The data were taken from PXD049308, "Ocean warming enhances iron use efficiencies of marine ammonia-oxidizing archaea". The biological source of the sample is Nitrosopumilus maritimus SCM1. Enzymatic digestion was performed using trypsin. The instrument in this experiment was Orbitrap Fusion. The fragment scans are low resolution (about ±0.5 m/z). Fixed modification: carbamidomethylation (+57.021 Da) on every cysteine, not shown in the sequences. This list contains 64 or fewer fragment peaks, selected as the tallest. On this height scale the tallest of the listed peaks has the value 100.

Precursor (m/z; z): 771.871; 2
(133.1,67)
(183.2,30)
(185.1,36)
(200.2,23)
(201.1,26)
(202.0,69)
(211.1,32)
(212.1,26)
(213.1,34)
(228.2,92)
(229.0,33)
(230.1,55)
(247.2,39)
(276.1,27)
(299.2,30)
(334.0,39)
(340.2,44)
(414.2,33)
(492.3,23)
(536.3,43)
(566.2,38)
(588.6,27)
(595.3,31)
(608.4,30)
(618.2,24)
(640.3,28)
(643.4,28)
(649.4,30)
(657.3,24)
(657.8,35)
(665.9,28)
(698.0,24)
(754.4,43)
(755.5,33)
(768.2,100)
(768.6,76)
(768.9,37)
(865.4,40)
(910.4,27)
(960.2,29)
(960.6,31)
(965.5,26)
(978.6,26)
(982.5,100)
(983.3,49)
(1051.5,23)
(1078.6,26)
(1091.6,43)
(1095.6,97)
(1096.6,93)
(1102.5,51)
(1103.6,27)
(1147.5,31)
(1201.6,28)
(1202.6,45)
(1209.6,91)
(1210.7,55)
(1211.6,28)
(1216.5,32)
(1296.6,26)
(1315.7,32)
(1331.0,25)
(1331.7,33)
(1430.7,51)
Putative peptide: LNFQLHNDLNSNN [very strong]
Theoretical neutral mass: 1541.7223 Da; Share of listed intensity explained: 30%; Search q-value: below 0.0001; From protein: Glycosyl transferase family 2 (Nmar_0165, A9A1U0); Position in protein: 309-321; Taxon: Nitrosopumilus maritimus; Precursor neutral mass: 1541.727 Da; Residues whose order the peaks leave open: L1-N2, F3-D8
Peak identities:
133.1  y(1)
247.2  y(2)
334.0  y(3)
1315.7  y(11)
228.2  b(2)
982.5  b(8)
1095.6  b(9)
1209.6  b(10)
1296.6  b(11)
910.4  y(8)-NH3
965.5  b(8)-NH3
1078.6  b(9)-NH3
200.2  a(2)
983.3  b(8) iso1
1210.7  b(10) iso1